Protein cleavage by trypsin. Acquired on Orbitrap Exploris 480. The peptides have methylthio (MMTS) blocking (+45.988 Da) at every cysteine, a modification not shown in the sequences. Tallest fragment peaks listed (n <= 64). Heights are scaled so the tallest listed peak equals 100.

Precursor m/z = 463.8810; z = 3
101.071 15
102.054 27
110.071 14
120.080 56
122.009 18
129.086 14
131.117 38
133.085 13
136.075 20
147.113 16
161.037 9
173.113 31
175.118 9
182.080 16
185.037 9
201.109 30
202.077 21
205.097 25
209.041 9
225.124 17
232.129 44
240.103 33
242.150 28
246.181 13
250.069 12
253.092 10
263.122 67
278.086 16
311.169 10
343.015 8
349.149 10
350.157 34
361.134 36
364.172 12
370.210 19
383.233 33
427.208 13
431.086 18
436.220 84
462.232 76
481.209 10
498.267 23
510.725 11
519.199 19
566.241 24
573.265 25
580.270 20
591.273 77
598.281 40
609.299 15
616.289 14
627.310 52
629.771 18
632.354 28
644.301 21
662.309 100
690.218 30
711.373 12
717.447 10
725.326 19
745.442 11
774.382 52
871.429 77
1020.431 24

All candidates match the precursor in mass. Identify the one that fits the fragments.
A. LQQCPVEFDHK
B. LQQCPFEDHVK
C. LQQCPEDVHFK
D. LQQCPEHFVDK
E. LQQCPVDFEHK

B, which is LQQCPFEDHVK.

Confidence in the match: 99%
Peaks accounted for:
101.071 → imm Q
102.054 → imm E
110.071 → imm H
120.080 → imm F
147.113 → y1+
225.124 → b2-NH3+
242.150 → b2+
246.181 → y2+
370.210 → b3+
427.208 → y7-H2O++
436.220 → y7++
498.267 → y4+
510.725 → y8++
519.199 → b4+
566.241 → y9-NH3++
609.299 → y5-H2O+
627.310 → y5+
629.771 → y10-H2O++
725.326 → int(PFEDHV)
774.382 → y6+
871.429 → y7+
1020.431 → y8+